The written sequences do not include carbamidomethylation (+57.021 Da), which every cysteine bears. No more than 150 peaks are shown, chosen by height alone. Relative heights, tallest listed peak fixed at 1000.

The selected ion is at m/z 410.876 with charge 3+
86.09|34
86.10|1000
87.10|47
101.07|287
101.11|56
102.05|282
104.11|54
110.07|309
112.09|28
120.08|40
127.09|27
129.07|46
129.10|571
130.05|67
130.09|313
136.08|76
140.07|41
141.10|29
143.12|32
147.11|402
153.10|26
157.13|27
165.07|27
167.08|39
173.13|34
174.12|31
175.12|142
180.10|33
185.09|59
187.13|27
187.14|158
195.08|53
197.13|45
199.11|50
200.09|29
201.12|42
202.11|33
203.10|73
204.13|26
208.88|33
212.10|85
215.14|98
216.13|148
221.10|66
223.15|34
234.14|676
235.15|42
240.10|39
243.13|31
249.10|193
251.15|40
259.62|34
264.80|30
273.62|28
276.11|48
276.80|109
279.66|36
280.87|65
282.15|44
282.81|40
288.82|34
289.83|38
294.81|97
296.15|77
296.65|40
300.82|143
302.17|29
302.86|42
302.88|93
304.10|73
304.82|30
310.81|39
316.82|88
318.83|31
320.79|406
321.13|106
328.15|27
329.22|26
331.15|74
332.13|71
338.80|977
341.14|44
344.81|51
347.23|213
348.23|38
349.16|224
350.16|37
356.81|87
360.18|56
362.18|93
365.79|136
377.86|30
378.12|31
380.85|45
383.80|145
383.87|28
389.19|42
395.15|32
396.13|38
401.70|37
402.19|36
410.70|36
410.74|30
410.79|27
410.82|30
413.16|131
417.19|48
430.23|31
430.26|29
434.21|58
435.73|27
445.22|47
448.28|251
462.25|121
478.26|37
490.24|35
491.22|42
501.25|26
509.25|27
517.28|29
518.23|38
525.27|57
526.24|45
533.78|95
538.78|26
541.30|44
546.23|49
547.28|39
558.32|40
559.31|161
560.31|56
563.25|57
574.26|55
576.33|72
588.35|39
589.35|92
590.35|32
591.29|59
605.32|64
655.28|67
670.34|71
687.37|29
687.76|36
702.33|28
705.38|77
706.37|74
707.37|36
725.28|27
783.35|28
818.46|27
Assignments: imm. L/I = 86.10; y2 = 234.14; y1-18 = 129.10; y1 = 147.11; y1-17 = 130.09; imm. H = 110.07; imm. Q = 101.07; imm. E = 102.05; y4 = 448.28; b3-64 = 349.16; y3 = 347.23; y5-17 = 559.31; y2-18 = 216.13; b3 = 413.16; b4-64 = 462.25; y9-17^2 = 533.78; b2-64 = 212.10; y6 = 705.38; y5 = 576.33; b5 = 655.28; b5-64 = 591.29; y5-17 13C = 560.31; imm. K = 101.11; imm. L/I 13C = 87.10; b4 = 526.24; y2 13C = 235.15; y5-18 = 558.32; b3-17 = 396.13; y3 13C = 348.23; y8^2 = 478.26; b3-64 13C = 350.16; y5-18^2 = 279.66; b3-18 = 395.15; int. QTLS = 430.23; y3^2 = 174.12; y4-18 = 430.26; y6-18 = 687.37; int. TLS = 302.17; b6 = 783.35; y7 = 818.46; b5^2 = 328.15; y3-18 = 329.22
Candidate: M[Oxidation]QHLEQTLSK
Posterior probability: 0.99
Molecular formula: C51H87N15O18S | Calculated monoisotopic mass: 1229.6074 Da | Intensity explained: 47% | Backbone bonds with an ion: 8 of 9 | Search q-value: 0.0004 | Precursor neutral mass: 1229.606 Da | Residues the ladder does not order: M1-Q2

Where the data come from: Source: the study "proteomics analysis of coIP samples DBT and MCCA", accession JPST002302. Species of origin: Mus musculus. Experimental condition: treatment: IgG control pull-down. Digestion: trypsin. Fragmentation: HCD; instrument: Q Exactive.